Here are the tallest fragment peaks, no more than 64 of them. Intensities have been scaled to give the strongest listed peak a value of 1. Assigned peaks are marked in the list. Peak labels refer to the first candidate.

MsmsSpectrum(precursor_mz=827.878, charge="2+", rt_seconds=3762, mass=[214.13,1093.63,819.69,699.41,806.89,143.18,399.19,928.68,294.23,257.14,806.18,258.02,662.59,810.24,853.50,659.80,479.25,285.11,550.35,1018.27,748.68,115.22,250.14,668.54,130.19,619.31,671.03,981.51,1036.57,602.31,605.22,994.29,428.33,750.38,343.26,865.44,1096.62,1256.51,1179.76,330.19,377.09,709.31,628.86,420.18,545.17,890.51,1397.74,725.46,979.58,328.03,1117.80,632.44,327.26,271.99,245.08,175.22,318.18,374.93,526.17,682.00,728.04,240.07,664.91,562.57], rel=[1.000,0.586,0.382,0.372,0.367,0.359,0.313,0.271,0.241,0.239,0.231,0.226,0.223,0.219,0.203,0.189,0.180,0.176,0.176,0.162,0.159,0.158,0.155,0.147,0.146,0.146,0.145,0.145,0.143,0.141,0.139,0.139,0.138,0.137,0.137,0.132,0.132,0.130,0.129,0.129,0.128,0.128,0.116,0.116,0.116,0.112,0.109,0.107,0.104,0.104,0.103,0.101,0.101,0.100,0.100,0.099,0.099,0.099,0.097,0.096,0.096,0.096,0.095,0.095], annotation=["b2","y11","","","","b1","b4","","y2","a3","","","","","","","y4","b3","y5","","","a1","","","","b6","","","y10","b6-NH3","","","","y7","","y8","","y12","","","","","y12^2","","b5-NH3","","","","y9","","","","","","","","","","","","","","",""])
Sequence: (+43.01)-VAANYGGNDEAANAFK (prob. 0.85); or something else (prob. 0.15)
PTMs: carbamylation on the N-terminus | Calculated monoisotopic mass: 1653.7383 Da | Intensity explained: 40% | Neutral mass: 1653.741 Da | Order not shown by the fragments: E10-A11, N13-A14, F15-K16

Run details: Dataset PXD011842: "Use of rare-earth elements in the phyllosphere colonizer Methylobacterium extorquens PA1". The sample was taken from Methylorubrum extorquens PA1. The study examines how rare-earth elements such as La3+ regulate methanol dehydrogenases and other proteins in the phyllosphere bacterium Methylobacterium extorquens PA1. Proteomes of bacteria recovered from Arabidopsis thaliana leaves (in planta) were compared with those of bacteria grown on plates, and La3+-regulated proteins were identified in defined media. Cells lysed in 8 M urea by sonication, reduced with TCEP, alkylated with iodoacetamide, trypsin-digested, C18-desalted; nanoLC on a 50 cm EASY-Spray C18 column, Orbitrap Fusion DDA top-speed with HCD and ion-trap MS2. Experimental condition: strain: PA1; material: bacterial cells. Proteins were cut into peptides with trypsin. Tandem mass spectra were obtained on Orbitrap Fusion by means of HCD fragmentation. Fragment masses are of low resolution, good to about 0.5 m/z.